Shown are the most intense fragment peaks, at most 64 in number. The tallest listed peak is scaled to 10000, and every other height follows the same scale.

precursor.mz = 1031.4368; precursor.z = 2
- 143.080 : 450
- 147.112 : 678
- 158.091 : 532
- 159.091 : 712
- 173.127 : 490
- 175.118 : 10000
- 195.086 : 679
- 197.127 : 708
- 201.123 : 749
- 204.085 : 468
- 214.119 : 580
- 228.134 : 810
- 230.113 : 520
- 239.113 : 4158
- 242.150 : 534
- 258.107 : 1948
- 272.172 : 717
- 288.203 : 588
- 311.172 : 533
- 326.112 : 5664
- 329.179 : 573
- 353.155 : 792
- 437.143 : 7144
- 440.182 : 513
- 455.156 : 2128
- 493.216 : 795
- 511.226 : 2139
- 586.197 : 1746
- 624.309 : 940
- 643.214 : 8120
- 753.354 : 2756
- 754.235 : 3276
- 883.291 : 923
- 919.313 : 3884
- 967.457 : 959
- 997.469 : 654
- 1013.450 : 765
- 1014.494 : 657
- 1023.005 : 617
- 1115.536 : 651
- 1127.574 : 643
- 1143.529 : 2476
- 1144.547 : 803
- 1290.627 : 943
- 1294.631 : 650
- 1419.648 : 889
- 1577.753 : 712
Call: THNSALEYNIFEGMEC(triox)R [very likely]
Backbone bonds with an ion: 13 of 16
Protein: Dihydropyrimidinase-related protein 2 (Dpysl2, O08553)
Order taken from the database: T1-H2, Y8-I10
Peak identities:
- 143.080 : 450 (unassigned)
- 147.112 : 678 (unassigned)
- 158.091 : 532 (y1-NH3)
- 159.091 : 712 (unassigned)
- 173.127 : 490 (unassigned)
- 175.118 : 10000 (y1)
- 195.086 : 679 (unassigned)
- 197.127 : 708 (unassigned)
- 201.123 : 749 (unassigned)
- 204.085 : 468 (unassigned)
- 214.119 : 580 (unassigned)
- 228.134 : 810 (int. NI)
- 230.113 : 520 (unassigned)
- 239.113 : 4158 (b2)
- 242.150 : 534 (unassigned)
- 258.107 : 1948 (unassigned)
- 272.172 : 717 (unassigned)
- 288.203 : 588 (unassigned)
- 311.172 : 533 (unassigned)
- 326.112 : 5664 (y2)
- 329.179 : 573 (unassigned)
- 353.155 : 792 (b3)
- 437.143 : 7144 (y3-H2O)
- 440.182 : 513 (b4)
- 455.156 : 2128 (y3)
- 493.216 : 795 (b5-H2O)
- 511.226 : 2139 (b5)
- 586.197 : 1746 (y4)
- 624.309 : 940 (b6)
- 643.214 : 8120 (y5)
- 753.354 : 2756 (b7)
- 754.235 : 3276 (y6-H2O)
- 883.291 : 923 (unassigned)
- 919.313 : 3884 (y7)
- 967.457 : 959 (unassigned)
- 997.469 : 654 (unassigned)
- 1013.450 : 765 (b9-NH3)
- 1014.494 : 657 (unassigned)
- 1023.005 : 617 (unassigned)
- 1115.536 : 651 (a10)
- 1127.574 : 643 (unassigned)
- 1143.529 : 2476 (b10)
- 1144.547 : 803 (unassigned)
- 1290.627 : 943 (b11)
- 1294.631 : 650 (unassigned)
- 1419.648 : 889 (b12)
- 1577.753 : 712 (unassigned)

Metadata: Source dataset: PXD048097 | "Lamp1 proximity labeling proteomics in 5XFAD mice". Derived from Mus musculus. Proximity-labeled proteins enriched, separated by gel; gel slices reduced (DTT), alkylated (iodoacetamide), trypsin-digested in-gel, peptides extracted with 80% ACN/0.1% TFA; LC-MS/MS on Q Exactive. Sample conditions: treatment: proximity labeling with Lamp1 bait. Digestion protease: trypsin. Fragmentation: HCD; instrument: Q Exactive.